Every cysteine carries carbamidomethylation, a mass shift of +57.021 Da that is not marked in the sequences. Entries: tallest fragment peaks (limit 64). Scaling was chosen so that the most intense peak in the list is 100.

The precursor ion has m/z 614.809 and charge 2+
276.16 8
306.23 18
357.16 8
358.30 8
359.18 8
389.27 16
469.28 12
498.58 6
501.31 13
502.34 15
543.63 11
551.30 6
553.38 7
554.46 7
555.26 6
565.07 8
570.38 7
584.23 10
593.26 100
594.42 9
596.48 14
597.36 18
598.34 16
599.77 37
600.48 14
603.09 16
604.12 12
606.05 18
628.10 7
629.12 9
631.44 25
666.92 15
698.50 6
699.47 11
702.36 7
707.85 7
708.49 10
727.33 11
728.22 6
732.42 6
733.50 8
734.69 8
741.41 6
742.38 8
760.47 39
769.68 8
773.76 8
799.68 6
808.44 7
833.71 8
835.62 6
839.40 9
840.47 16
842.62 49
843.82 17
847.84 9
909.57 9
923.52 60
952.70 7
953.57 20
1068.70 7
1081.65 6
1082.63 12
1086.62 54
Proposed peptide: (+43.01)-VYYEELLEK
Est. probability: 0.90
Close rivals: none
Mods: carbamylation on the N-terminus; Theoretical neutral mass: 1227.6023 Da; Share of listed intensity explained: 38%; Bonds covered: 8 of 8; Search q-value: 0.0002; Organism: Bacillus subtilis; Observed mass: 1227.603 Da
Marked peaks:
276.16 8 y2
306.23 18 b2
357.16 8 none
358.30 8 none
359.18 8 none
389.27 16 y3
469.28 12 b3
498.58 6 none
501.31 13 none
502.34 15 y4
543.63 11 none
551.30 6 none
553.38 7 none
554.46 7 none
555.26 6 none
565.07 8 none
570.38 7 a4
584.23 10 none
593.26 100 none
594.42 9 none
596.48 14 none
597.36 18 none
598.34 16 none
599.77 37 none
600.48 14 none
603.09 16 none
604.12 12 none
606.05 18 precursor-H2O(2+)
628.10 7 none
629.12 9 none
631.44 25 y5
666.92 15 none
698.50 6 none
699.47 11 none
702.36 7 none
707.85 7 none
708.49 10 none
727.33 11 b5
728.22 6 b5 13C
732.42 6 none
733.50 8 none
734.69 8 none
741.41 6 none
742.38 8 y6-H2O
760.47 39 y6
769.68 8 none
773.76 8 none
799.68 6 none
808.44 7 none
833.71 8 none
835.62 6 none
839.40 9 none
840.47 16 b6
842.62 49 none
843.82 17 none
847.84 9 none
909.57 9 none
923.52 60 y7
952.70 7 none
953.57 20 b7
1068.70 7 y8-H2O
1081.65 6 none
1082.63 12 b8
1086.62 54 y8

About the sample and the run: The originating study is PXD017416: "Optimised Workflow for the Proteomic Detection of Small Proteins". The specimen is from Bacillus subtilis subsp. subtilis str. 168. Enzyme: trypsin. Peptides were fragmented with CID. Expect fragment mass errors of up to 0.5 m/z.